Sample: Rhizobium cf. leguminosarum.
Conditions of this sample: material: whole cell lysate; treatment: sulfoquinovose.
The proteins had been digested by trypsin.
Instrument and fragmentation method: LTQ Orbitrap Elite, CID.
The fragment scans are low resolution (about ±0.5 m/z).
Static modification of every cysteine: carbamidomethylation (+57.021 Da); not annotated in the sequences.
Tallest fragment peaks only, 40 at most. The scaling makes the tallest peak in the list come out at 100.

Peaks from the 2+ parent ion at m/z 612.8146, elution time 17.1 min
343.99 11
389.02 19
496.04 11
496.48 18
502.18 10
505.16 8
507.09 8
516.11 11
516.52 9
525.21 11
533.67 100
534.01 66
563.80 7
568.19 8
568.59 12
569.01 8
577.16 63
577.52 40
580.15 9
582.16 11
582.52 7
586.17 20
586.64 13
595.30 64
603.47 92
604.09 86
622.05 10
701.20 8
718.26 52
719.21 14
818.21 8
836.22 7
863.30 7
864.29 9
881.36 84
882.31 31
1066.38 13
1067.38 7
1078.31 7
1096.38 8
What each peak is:
- 343.99: b4
- 389.02: y3
- 502.18: y4
- 505.16: y8 2+
- 507.09: b5
- 533.67: y9 2+
- 568.19: y10-H2O 2+
- 577.16: y10 2+
- 586.17: y5-NH3
- 603.47: precursor-H2O 2+
- 622.05: b6
- 701.20: y6-NH3
- 718.26: y6
- 719.21: y6 iso1
- 818.21: b8-H2O
- 836.22: b8
- 863.30: y7-H2O
- 864.29: y7-NH3
- 881.36: y7
- 882.31: y7 iso1
- 1066.38: y9
- 1067.38: y9 iso1
- 1078.31: b10
Best hit: ASGQYDTINKK (secure)
PTMs: none
Chemical formula: C52H85N15O19
Bond coverage: 9 of 10
Neutral mass: 1223.615 Da
Order taken from the database: N9-K10